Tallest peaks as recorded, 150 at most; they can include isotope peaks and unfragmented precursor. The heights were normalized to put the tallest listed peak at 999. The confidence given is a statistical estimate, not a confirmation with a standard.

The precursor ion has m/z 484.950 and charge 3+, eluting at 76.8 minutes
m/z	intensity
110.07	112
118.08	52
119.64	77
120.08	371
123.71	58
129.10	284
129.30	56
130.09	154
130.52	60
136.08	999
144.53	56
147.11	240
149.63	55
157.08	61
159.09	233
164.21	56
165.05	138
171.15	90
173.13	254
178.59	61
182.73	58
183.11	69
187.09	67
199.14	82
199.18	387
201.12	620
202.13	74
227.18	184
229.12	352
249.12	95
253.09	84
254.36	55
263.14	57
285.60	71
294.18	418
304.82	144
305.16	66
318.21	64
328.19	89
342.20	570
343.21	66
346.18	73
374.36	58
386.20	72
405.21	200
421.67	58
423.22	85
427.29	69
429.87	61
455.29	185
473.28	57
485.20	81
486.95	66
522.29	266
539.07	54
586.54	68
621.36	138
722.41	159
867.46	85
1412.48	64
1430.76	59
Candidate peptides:
* LIDLLYTVVEFK (very strong, 99%)
Molecular formula: C71H113N13O19
Theoretical neutral mass: 1451.8276 Da
Intensity explained: 71%
Cleavages seen: 9 of 11
Fragment assignments: 147.11: y1, 294.18: y2, 423.22: y3, 522.29: y4, 621.36: y5, 722.41: y6, 227.18: b2, 342.20: b3, 455.29: b4, 129.10: y1-H2O, 130.09: y1-NH3, 405.21: y3-H2O, 867.46: y7-H2O, 199.18: a2, 427.29: a4, 171.15: internal-VV-CO, 173.13: internal-TV-CO, 183.11: internal-TV-H2O, 199.14: internal-VV, 201.12: internal-TV, 229.12: internal-ID, 328.19: internal-VVE, 120.08: F immonium, 136.08: Y immonium, 202.13: internal-TV iso1, 343.21: b3 iso1

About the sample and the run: The enzyme used for digestion was trypsin. Instrument of acquisition: Q Exactive.